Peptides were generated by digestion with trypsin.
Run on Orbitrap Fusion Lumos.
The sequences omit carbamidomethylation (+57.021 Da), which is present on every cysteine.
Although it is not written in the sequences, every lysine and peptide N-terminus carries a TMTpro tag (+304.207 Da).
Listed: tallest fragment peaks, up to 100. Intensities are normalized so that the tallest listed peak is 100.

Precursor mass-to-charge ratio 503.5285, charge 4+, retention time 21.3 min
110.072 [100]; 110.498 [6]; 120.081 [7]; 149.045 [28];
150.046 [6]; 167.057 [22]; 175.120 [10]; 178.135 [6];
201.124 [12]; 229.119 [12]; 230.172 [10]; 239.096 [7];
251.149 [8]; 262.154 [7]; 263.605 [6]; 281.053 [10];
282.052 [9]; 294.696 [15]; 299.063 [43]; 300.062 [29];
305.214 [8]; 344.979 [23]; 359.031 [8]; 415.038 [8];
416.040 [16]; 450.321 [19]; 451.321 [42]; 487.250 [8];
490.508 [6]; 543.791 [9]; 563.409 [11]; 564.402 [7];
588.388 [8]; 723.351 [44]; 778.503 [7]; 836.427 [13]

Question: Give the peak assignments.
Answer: y1 +K 451.321; y2 +H 588.388; y2++ 294.696; b4 723.351; b5 +I 836.427; b6++ +H 487.250; b7++ +L 543.791; DI-CO internal 201.124; DI internal 229.119; IH internal 251.149; Imm-H 110.072; tag ion 305.214

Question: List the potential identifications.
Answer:
1. SESDIHLAEHHK	confident, 99%

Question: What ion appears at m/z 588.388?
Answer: m/z 588.388: y2, the last 2 residues (HK), charge 1+.

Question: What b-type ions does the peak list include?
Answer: b4, b5, b6 and b7.

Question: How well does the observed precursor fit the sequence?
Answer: The calculated m/z equals 503.5268; accordingly, the error equals +3.4 ppm.